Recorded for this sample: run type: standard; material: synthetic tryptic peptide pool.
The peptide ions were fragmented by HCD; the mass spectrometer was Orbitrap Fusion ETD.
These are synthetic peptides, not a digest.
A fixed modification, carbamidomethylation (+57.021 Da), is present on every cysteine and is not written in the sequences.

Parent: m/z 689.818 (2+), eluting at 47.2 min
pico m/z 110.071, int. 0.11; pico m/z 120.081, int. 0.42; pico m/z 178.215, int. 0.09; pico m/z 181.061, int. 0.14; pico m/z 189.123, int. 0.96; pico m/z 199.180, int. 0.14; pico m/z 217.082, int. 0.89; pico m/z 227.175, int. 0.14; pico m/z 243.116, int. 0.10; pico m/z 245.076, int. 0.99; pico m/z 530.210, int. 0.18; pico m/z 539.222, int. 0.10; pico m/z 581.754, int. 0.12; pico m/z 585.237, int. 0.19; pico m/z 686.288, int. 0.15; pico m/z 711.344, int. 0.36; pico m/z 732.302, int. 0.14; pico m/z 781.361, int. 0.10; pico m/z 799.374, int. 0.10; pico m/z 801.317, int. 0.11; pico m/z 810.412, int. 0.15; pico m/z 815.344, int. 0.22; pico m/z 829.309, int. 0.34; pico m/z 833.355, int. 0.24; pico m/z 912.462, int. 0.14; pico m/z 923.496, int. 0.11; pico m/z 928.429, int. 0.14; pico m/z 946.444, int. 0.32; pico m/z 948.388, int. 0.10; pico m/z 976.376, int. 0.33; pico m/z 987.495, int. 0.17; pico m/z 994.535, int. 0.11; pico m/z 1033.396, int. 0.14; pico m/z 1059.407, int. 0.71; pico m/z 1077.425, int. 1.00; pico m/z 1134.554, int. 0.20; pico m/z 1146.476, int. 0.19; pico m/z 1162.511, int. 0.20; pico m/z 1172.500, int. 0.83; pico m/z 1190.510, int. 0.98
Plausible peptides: {"DEFDNAHFTLLG": "firm"}
Mods: none
Formula: C62H87N15O21
Calculated mass: 1377.6201 Da
Bonds covered: 6 of 11
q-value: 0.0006
Peptide ends: one end was not made by the enzyme
Annotated peaks: {"1077.425": "b9", "245.076": "b2", "1190.510": "b10", "189.123": "y2", "217.082": "a2", "1172.500": "b10-H2O", "1059.407": "b9-H2O", "120.081": "Imm-F", "829.309": "b7", "976.376": "b8", "1134.554": "y10", "1162.511": "a10", "530.210": "b9-H2O^2", "987.495": "y9", "199.180": "int LL-CO", "227.175": "int LL", "110.071": "Imm-H", "801.317": "a7", "539.222": "b9^2", "948.388": "a8"}